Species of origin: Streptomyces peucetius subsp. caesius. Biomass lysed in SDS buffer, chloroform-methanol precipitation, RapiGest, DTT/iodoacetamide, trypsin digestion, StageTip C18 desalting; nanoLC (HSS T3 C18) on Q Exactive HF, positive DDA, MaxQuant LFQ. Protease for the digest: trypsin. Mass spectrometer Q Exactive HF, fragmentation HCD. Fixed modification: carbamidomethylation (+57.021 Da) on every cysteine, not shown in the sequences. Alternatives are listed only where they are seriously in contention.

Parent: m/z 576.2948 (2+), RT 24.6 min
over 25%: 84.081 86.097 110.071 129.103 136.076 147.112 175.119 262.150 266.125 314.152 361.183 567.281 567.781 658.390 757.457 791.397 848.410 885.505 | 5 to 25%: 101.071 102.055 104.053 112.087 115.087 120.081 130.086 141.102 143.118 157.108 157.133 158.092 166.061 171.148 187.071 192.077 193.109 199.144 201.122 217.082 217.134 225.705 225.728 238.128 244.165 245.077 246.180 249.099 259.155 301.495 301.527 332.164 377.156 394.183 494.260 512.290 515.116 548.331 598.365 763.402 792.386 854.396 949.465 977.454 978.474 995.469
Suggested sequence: RFGTLSEGER, good, 90%
Mods: none
Theoretical neutral mass: 1150.5731 Da
Error: +1.7 ppm
Intensity explained: 37%
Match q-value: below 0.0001
Protein: ABC transporter ATP-binding protein (OGH68_07805, A0ABY6I341)
Protein positions: 140-149
Observed mass: 1150.575 Da
Annotated peaks:
86.097: Imm-L/I
102.055: Imm-E
112.087: Imm-R-NH3
120.081: Imm-F
157.108: y1-H2O
158.092: y1-NH3
175.119: y1
361.183: y3
567.281: parent-H2O²⁺
567.781: parent-NH3²⁺
763.402: a7
791.397: b7
848.410: b8
949.465: a9
977.454: b9
995.469: y9